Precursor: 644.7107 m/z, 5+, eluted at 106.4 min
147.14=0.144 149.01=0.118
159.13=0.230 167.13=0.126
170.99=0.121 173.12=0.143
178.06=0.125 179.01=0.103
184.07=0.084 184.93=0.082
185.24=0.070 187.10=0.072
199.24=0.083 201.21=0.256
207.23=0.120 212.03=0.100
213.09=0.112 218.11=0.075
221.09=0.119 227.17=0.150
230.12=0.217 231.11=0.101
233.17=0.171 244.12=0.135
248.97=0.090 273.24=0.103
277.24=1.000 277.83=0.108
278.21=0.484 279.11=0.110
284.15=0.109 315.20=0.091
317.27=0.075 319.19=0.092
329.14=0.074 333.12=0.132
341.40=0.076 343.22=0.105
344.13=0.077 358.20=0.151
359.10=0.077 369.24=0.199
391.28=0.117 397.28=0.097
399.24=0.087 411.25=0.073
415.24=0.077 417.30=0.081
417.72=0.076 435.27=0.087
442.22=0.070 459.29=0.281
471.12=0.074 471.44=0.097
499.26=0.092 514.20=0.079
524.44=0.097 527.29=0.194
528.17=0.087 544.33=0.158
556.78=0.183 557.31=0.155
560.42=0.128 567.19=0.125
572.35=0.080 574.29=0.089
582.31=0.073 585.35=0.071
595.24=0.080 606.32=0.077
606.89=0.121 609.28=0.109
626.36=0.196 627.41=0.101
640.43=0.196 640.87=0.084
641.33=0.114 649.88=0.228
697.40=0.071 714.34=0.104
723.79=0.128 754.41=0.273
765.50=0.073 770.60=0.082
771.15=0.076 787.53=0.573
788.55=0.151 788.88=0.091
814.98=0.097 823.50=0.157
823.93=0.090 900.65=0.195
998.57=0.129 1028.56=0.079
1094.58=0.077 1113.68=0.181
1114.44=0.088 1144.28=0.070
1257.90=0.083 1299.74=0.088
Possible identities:
1) KDPEGLFLQDNIVAEFSVDENGH(cam)MSATAK | 30%
2) KDPEGLFLQDNIVAEFSVDENGHM(cam)SATAK | 30%
3) KDPEGLFLQDNIVAEFSVDE(cam)NGHMSATAK | 5%
4) KDPEGLFLQDNIVAEFSVD(cam)ENGHMSATAK | 5%
5) anything else | 30%
Same sequence; the site is what is uncertain.
Marked peaks (top candidate):
* 147.14 = y1
* 201.21 = y2-NH3
* 218.11 = y2
* 227.17 = b2-NH3
* 244.12 = b2
* 319.19 = y3
* 341.40 = b3
* 459.29 = y5-H2O
* 527.29 = b5
* 528.17 = b5 13C
* 572.35 = b10^2+
* 640.43 = b6
* 771.15 = b14^2+
* 787.53 = b7
* 788.55 = b7 13C
* 1028.56 = b9

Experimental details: Proteins were cut into peptides with trypsin. Precursors were fragmented using HCD. Fragment m/z values are accurate only to about 0.5.